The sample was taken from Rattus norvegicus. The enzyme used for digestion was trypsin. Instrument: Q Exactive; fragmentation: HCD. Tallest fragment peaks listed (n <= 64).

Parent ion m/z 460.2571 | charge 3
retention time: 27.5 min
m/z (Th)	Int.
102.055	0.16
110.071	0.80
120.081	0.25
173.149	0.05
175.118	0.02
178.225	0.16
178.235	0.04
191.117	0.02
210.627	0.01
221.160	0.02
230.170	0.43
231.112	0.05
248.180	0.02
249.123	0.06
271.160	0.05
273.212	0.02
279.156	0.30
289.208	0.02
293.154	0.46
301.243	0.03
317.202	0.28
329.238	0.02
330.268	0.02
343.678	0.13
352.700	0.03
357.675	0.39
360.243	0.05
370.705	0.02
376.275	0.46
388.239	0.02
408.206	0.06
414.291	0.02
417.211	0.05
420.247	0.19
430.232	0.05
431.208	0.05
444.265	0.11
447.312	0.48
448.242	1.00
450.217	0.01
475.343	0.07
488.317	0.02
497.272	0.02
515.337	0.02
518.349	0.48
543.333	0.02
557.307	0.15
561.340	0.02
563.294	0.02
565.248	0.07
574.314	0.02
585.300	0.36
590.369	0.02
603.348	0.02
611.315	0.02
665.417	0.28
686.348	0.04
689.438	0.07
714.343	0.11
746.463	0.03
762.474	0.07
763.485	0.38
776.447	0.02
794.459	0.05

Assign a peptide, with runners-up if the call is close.
1. [TMT6plex]-SMHEFAAK[TMT6plex] (prob. 0.99)

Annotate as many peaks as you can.
102.06,immonium E
110.07,immonium H
120.08,immonium F
230.17,cleaved tag
289.21,a1
293.15,b3 2+
317.20,b1
357.68,b4 2+
376.28,y1
420.25,a2
430.23,b2-H2O
431.21,b5 2+
447.31,y2
448.24,b2
518.35,y3
557.31,a3
585.30,b3
665.42,y4
686.35,a4
714.34,b4
776.45,y5-H2O
794.46,y5

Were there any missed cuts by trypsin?
No.

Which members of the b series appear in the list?
b1, b2, b3, b4 and b5.